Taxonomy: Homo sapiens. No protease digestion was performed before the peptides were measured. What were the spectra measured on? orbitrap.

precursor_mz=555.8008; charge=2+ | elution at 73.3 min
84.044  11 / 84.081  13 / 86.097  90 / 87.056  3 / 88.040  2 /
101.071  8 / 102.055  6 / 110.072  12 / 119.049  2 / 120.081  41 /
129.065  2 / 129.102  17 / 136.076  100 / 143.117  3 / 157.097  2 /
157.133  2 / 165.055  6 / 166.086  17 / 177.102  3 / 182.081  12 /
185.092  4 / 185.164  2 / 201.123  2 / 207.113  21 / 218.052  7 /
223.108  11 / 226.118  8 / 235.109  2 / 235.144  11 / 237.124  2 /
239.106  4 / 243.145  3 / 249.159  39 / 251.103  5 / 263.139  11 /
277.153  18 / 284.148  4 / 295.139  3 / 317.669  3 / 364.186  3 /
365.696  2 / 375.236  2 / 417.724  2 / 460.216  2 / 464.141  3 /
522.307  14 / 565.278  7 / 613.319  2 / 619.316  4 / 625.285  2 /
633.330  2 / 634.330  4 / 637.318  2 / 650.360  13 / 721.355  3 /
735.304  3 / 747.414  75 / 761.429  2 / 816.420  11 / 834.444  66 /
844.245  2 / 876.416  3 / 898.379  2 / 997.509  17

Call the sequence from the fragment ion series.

Precursor record: m/z 555.8008 | charge 2+ | neutral mass 1109.587 Da.

y series | from C-terminus | start H2O + H+ (19.018):
y 375.236: +356.218 = a gap, left open
y 522.307: +147.071 = F
y 650.360: +128.053 = Q
y 747.414: +97.054 = P
y 834.444: +87.030 = S
y 997.509: +163.065 = Y
From: last y ion; to: whole peptide (MH+); difference: 113.09 = L/I

Start at 1.007 (a proton) and follow the b series from the N-terminus:
b2 277.153: +276.146 = perhaps L/I + Y (order unknown)
b3 364.186: +87.033 = S

Result: LYSPQF[356.218], incomplete where a mass is shown. Leu and Ile weigh the same, so both are written L.

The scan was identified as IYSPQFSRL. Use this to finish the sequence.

356.218 = SRL (calculated 356.217)
The whole peptide comes to 1109.587 Da, against 1109.587 measured.

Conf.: 99%
What each peak is:
immonium Q-NH3 84.044
immonium L/I 86.097
immonium Q 101.071
immonium F 120.081
immonium Y 136.076
int. SP-CO 157.097
int. SP 185.092
int. FS-CO 207.113
int. YS-CO 223.108
int. PQ 226.118
int. FS 235.109
a2 249.159
int. YS 251.103
b2 277.153
b3 364.186
y6-NH3++ 365.696
y3 375.236
y7++ 417.724
int. SPQF 460.216
y4 522.307
y5-NH3 633.330
y5 650.360
y6 747.414
y7 834.444
y8 997.509